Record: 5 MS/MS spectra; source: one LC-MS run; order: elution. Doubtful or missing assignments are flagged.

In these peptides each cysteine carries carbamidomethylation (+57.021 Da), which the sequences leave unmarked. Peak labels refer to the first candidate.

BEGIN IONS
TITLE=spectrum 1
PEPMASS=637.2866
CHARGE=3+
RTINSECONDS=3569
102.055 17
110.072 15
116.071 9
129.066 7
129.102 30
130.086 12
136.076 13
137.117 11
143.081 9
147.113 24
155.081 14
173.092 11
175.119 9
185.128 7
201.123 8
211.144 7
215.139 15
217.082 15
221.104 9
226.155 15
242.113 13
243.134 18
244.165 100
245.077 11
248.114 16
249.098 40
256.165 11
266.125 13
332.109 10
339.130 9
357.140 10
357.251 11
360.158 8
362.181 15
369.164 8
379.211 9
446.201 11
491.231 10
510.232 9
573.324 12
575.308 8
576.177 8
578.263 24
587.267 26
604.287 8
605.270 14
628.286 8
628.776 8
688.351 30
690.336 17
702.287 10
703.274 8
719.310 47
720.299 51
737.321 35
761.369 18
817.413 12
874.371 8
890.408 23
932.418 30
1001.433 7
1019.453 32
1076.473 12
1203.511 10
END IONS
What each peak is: 147.113 [y1], 244.165 [y2], 357.251 [y3], 573.324 [y5], 688.351 [y6], 932.418 [y8], 1019.453 [y9], 510.232 [y9²⁺], 1076.473 [y10], 587.267 [y11²⁺], 266.125 [b2], 379.211 [b3], 737.321 [b6], 369.164 [b6²⁺], 446.201 [b8²⁺], 129.102 [y1-H2O], 130.086 [y1-NH3], 226.155 [y2-H2O], 1001.433 [y9-H2O], 578.263 [y11-H2O²⁺], 248.114 [b2-H2O], 249.098 [b2-NH3], 362.181 [b3-NH3], 604.287 [b5-H2O], 605.270 [b5-NH3], 719.310 [b6-H2O], 720.299 [b6-NH3], 360.158 [b6-H2O²⁺], 874.371 [b8-NH3], 155.081 [internal-PG], 211.144 [internal-IP], 215.139 [internal-LE-CO], 217.082 [internal-DT], 242.113 [internal-PGS], 243.134 [internal-LE], 245.077 [internal-N(deam)E], 332.109 [internal-SN(deam)E], 357.140 [internal-DPGS], 102.055 [Imm-E], 110.072 [Imm-H]
Peptide candidates:
* QHLENDPGSN(deam)EDTDIPK: 99%
Molecular formula: C78H120N22O34
Cleavages seen: 11 of 16
Measured neutral mass: 1908.838 Da
Stretches of unproven order: Q1-H2, E4-D6, N10-E11, T13-D14

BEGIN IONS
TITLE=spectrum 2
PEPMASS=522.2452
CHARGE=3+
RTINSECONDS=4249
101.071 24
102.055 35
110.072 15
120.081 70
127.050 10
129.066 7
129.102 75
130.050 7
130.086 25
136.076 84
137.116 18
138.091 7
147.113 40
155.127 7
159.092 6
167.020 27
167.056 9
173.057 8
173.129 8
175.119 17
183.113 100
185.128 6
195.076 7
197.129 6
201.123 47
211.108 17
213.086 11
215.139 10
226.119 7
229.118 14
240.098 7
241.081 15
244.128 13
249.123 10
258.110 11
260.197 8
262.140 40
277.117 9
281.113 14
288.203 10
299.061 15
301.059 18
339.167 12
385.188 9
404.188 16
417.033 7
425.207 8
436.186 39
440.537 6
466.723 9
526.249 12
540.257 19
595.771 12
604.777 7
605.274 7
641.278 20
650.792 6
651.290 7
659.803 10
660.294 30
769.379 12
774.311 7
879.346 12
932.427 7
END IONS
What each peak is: 147.113 [y1], 262.140 [y2], 425.207 [y3], 526.249 [y4], 641.278 [y5], 769.379 [y6], 385.188 [y6²⁺], 932.427 [y7], 466.723 [y7²⁺], 540.257 [y8²⁺], 604.777 [y9²⁺], 229.118 [b2], 129.102 [y1-H2O], 130.086 [y1-NH3], 244.128 [y2-H2O], 595.771 [y9-H2O²⁺], 659.803 [y10-H2O²⁺], 660.294 [y10-NH3²⁺], 211.108 [b2-H2O], 339.167 [b3-H2O], 102.055 [a1], 201.123 [a2], 240.098 [internal-QE-H2O], 249.123 [internal-EF-CO], 258.110 [internal-QE], 277.117 [internal-EF], 101.071 [Imm-Q], 120.081 [Imm-F], 136.076 [Imm-Y], 605.274 [y9²⁺ isotope]
Peptide candidates:
* EVQEFYKDTYN(deam)K: 99%
Molecular formula: C71H101N15O25
Cleavages seen: 10 of 11
Measured neutral mass: 1563.714 Da
Stretches of unproven order: E1-V2

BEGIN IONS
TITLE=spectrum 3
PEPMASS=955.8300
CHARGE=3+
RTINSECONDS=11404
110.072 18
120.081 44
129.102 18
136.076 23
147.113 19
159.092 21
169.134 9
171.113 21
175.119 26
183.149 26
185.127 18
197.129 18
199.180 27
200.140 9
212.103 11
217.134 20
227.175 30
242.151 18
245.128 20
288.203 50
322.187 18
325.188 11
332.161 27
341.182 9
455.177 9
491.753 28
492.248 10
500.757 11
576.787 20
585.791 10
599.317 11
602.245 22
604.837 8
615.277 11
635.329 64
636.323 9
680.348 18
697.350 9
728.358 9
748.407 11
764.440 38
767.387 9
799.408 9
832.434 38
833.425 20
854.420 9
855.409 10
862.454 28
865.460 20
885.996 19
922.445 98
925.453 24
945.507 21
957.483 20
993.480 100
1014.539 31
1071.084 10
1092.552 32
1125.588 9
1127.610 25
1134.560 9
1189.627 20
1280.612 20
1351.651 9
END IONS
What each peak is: 175.119 [y1], 288.203 [y2], 922.445 [y8], 993.480 [y9], 1092.552 [y10], 227.175 [b2], 1127.610 [b11], 767.387 [y15-H2O²⁺], 199.180 [a2], 332.161 [internal-PFS], 599.317 [internal-PFSPAV], 120.081 [Imm-F], 136.076 [Imm-Y]
Peptide candidates:
* LIPFSPAVNTSVSTVASTVAPMYAGDLR as its M+1 isotope: 70%
* LIPFSPAVN(deam)TSVSTVASTVAPMYAGDLR: 15%
A deamidated peptide is hard to tell from a heavier isotope of the unmodified one.
Measured neutral mass: 2864.468 Da (M+1 peak)

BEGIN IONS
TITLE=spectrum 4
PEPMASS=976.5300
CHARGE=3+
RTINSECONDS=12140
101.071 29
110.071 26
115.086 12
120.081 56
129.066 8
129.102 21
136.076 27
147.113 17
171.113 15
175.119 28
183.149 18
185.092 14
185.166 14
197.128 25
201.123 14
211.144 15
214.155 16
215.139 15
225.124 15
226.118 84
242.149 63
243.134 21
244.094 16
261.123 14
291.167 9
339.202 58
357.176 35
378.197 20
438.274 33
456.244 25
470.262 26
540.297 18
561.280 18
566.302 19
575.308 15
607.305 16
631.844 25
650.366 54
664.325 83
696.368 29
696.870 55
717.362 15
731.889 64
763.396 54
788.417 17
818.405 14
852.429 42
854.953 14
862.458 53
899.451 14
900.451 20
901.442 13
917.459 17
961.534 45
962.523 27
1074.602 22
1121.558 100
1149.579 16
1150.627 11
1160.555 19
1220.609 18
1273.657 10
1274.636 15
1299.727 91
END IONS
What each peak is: 147.113 [y1], 291.167 [y3], 378.197 [y4], 607.305 [y6], 664.325 [y7], 763.396 [y8], 862.458 [y9], 961.534 [y10], 1074.602 [y11], 1299.727 [y13], 650.366 [y13²⁺], 242.149 [b2], 357.176 [b3], 456.244 [b4], 717.362 [b6], 818.405 [b7], 917.459 [b8], 1160.555 [b11], 1273.657 [b12], 129.102 [y1-H2O], 225.124 [b2-NH3], 899.451 [b8-H2O], 900.451 [b8-NH3], 214.155 [a2], 129.066 [internal-GA], 183.149 [internal-LP-CO], 201.123 [internal-TV], 211.144 [internal-LP], 226.118 [internal-PQ], 244.094 [internal-QD], 339.202 [internal-QLP], 438.274 [internal-PQIV], 470.262 [internal-DIIQ], 101.071 [Imm-Q], 120.081 [Imm-F]
Peptide candidates:
* LQDVFNTVGADIIQLPQIVVVGTQSSGK as its M+1 isotope: 50%
* LQDVFNTVGADIIQ(deam)LPQIVVVGTQSSGK: 40%
A deamidated peptide is hard to tell from a heavier isotope of the unmodified one.
Measured neutral mass: 2926.568 Da (M+1 peak)

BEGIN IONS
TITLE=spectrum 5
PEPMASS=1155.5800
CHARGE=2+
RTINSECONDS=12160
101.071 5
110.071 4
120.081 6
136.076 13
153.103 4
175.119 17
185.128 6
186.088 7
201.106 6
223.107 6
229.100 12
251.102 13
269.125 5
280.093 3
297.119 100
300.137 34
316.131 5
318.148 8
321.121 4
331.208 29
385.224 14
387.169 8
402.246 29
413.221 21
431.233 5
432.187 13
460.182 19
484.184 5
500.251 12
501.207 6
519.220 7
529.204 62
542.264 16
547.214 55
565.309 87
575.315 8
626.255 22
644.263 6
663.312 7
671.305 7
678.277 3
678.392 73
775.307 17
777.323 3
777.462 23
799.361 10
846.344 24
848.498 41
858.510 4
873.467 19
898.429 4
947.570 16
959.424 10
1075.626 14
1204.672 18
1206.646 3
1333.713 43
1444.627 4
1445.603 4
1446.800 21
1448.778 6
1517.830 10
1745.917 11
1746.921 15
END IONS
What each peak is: 175.119 [y1], 331.208 [y3], 402.246 [y4], 565.309 [y5], 678.392 [y6], 777.462 [y7], 848.498 [y8], 947.570 [y9], 1075.626 [y10], 1204.672 [y11], 1333.713 [y12], 1446.800 [y13], 1517.830 [y14], 1745.917 [y16], 873.467 [y16²⁺], 186.088 [b2], 385.224 [y4-NH3], 297.119 [b3-NH3], 460.182 [b4-NH3], 547.214 [b5-NH3], 644.263 [b6-NH3], 775.307 [b7-NH3], 846.344 [b8-NH3], 959.424 [b9-NH3], 101.071 [a1], 185.128 [internal-AI], 201.106 [internal-PM-CO], 223.107 [internal-YS-CO], 229.100 [internal-PM], 251.102 [internal-YS], 300.137 [internal-PMA], 316.131 [internal-SPM], 387.169 [internal-SPMA], 413.221 [internal-PMAI], 542.264 [internal-PMAIE], 671.305 [internal-PMAIEE], 136.076 [Imm-Y], 1746.921 [y16 isotope]
Peptide candidates:
* QGQYSPMAIEEQVAVIYAGVR as its M+1 isotope: 55%
* Q(deam)GQYSPMAIEEQVAVIYAGVR: 30%
Measured neutral mass: 2309.145 Da (M+1 peak)

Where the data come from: The sample material stems from Homo sapiens. Proteolytic enzyme: trypsin. Fragmentation method: HCD.